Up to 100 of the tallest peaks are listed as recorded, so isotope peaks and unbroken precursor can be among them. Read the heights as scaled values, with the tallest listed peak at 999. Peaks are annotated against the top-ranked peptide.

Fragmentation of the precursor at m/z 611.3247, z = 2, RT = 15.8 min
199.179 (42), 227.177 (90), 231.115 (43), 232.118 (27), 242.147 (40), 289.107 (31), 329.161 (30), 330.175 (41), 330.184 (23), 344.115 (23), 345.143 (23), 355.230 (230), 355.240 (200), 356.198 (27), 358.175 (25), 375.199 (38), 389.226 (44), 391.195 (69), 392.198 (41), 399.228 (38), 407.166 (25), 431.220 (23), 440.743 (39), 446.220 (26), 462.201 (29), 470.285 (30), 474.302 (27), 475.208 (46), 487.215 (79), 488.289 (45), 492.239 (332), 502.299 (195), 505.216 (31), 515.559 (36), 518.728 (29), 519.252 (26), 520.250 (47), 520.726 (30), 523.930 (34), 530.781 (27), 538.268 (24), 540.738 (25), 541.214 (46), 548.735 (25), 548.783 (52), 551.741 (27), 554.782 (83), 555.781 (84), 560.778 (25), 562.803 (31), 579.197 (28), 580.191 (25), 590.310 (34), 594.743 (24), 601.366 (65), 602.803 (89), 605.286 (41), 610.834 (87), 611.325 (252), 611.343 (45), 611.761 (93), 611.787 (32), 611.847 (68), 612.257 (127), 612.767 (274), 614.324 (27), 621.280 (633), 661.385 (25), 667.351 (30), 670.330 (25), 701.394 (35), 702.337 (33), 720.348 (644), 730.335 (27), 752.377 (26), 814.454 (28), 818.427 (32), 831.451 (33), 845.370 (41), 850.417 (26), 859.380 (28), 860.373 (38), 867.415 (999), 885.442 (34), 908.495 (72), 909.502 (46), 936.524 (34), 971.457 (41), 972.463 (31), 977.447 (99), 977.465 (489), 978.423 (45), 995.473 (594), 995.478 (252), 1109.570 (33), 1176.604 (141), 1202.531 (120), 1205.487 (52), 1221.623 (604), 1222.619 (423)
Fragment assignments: 391.20 is y3 +SER; 492.24 is y4 +T; 621.28 is y5 +E; 720.35 is y6 +V; 867.42 is y7 +F; 995.48 is y8 +Q; 554.78 is y9++ +I; 227.18 is b2 +II; 355.23 is b3 +Q; 502.30 is b4 +F; 601.37 is b5 +V; 831.45 is b7 +ET; 475.21 is y4-NH3; 702.34 is y6-H2O; 977.47 is y8-H2O; 199.18 is a2; 474.30 is a4; 602.80 is parent-NH3++; 611.33 is parent++; 242.15 is internal-IQ; 375.20 is internal-QFV
Candidate sequences:
1. IIQFVETSER 99%
Monoisotopic mass: 1220.6401 Da
Intensity explained: 48%
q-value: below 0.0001
Protein: Acyl-[acyl-carrier-protein]--UDP-N-acetylglucosamine O-acyltransferase (lpxA, B2ULY0)

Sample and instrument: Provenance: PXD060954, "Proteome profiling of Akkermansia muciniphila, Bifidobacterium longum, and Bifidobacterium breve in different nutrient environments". In terms of species, the sample is from Akkermansia muciniphila ATCC BAA-835. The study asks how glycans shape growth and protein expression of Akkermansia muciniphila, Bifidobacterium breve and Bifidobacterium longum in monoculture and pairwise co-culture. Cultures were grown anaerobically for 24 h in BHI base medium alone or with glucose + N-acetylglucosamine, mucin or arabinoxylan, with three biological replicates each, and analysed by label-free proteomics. Recorded for this sample: strain: ATCC BAA-835; treatment: monoculture; medium: BHI base medium; material: cell pellet; time: 24 h. Enzyme: trypsin. The experiment used timsTOF Pro as its mass spectrometer.